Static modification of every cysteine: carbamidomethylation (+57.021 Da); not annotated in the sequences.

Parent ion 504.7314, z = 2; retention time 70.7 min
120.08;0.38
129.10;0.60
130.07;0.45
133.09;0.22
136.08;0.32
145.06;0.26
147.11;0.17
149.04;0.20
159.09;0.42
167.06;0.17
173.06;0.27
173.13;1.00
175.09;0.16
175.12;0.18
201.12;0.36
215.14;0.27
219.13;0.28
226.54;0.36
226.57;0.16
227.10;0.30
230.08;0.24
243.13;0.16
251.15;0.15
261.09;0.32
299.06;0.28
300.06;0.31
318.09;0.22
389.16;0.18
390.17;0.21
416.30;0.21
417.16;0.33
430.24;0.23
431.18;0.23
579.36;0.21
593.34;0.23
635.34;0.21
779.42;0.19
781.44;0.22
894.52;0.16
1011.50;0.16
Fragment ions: 219.13 y2 +LS, 201.12 b2 +IS, 431.18 b4 +DD, 173.13 a2
Peptide: ISDDVMELS (50%); else other (50%)
Precursor neutral mass: 1007.448 Da

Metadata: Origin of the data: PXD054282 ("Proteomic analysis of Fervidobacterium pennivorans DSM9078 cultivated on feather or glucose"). Sample source (organism): Fervidobacterium pennivorans DSM 9078. Conditions of this sample: strain: DSM 9078; genome: CP003260. The enzyme used for digestion was trypsin. Instrument for these spectra: Orbitrap Exploris 480.